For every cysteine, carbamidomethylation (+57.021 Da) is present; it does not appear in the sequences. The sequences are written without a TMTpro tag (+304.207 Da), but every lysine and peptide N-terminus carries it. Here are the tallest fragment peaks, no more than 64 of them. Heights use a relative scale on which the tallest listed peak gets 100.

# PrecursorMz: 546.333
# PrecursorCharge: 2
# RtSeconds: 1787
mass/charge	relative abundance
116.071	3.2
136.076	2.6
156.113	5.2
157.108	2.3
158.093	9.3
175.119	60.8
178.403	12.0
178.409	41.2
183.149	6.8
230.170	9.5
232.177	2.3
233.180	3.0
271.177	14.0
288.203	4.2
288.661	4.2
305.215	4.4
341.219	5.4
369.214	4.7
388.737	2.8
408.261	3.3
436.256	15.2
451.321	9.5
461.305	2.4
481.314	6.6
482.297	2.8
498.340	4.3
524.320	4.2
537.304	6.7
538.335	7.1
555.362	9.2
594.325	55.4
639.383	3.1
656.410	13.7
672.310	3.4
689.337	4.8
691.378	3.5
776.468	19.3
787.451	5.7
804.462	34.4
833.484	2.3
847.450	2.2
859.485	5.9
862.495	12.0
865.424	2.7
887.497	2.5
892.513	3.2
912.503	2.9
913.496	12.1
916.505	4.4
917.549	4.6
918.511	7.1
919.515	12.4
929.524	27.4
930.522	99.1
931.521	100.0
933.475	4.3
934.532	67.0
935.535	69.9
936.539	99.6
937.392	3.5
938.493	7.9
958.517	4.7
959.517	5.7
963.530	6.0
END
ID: MTGPILR (high)
Molecular formula: C42[13C]7H87N11[15N]2O12S | Monoisotopic mass: 1090.6493 Da | Explained intensity: 29% | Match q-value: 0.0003 | Protein's organism: Homo sapiens | Measured neutral mass: 1090.651 Da | Stretches of unproven order: none
Interpreted peaks:
- y1-H2O, 157.11
- y1-NH3, 158.09
- y1, 175.12
- y2-NH3, 271.18
- y2, 288.20
- cleaved tag, 305.22
- int(TGPI), 369.21
- a1, 408.26
- b1, 436.26
- y4-NH3, 481.31
- y4, 498.34
- b2, 537.30
- y5-NH3, 538.34
- y5, 555.36
- b3, 594.33
- y6-NH3, 639.38
- y6, 656.41
- b4, 691.38
- a5, 776.47
- b5, 804.46
- b6, 917.55

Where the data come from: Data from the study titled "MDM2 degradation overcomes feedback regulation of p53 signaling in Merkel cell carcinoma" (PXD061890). Species sampled: Homo sapiens. The enzyme used for digestion was trypsin. Acquired on Orbitrap Fusion Lumos with HCD.